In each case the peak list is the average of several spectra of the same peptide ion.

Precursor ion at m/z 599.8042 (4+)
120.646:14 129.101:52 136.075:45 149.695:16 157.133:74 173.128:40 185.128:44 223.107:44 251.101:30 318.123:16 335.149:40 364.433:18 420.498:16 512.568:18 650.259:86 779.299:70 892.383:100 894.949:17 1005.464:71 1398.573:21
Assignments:
y7 892.383
y5 650.259
AL-CO internal 157.133
y8 1005.464
y6 779.299
imm. Y 136.075
AL internal 185.128
y2 335.149
y2-NH3 318.123
Best candidate: M(ox)ALDIEIAAYRKLLEGEEC(cam)R
Conf.: 0.90
Other candidates: n/a
Formula: C102H170N28O34S2
Calculated mass: 2395.1876 Da
Backbone bonds with an ion: 5 of 19
Protein's organism: Homo sapiens
Residues whose order the peaks leave open: M1-K12, G16-E18, C19-R20

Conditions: The sample was obtained from Homo sapiens. The peptide ions were fragmented by HCD.